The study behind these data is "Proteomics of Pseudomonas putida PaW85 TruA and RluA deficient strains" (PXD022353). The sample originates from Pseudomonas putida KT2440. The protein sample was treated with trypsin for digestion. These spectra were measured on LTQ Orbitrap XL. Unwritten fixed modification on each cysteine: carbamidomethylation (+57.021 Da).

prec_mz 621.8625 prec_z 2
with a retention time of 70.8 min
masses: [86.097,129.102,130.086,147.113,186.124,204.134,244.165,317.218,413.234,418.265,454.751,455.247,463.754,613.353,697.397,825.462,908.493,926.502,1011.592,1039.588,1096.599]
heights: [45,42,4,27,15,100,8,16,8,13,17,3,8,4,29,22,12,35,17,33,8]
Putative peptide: AGRAELVQTIGK - 90%
Molecular formula: C53H95N17O17
Calculated monoisotopic mass: 1241.7092 Da
Precursor error: +1.0 ppm
Cleavages seen: 5 of 11
Precursor neutral mass: 1241.710 Da
Marked peaks: y1 (147.113), y2 (204.134), y3 (317.218), y4 (418.265), b7 (697.397), b8 (825.462), b8^2 (413.234), b9 (926.502), b9^2 (463.754), b10 (1039.588), b11 (1096.599), y1-H2O (129.102), y1-NH3 (130.086), y2-H2O (186.124), b9-H2O (908.493), b9-H2O^2 (454.751), b9-NH3^2 (455.247), a10 (1011.592), precursor-NH3^2 (613.353), immonium L/I (86.097)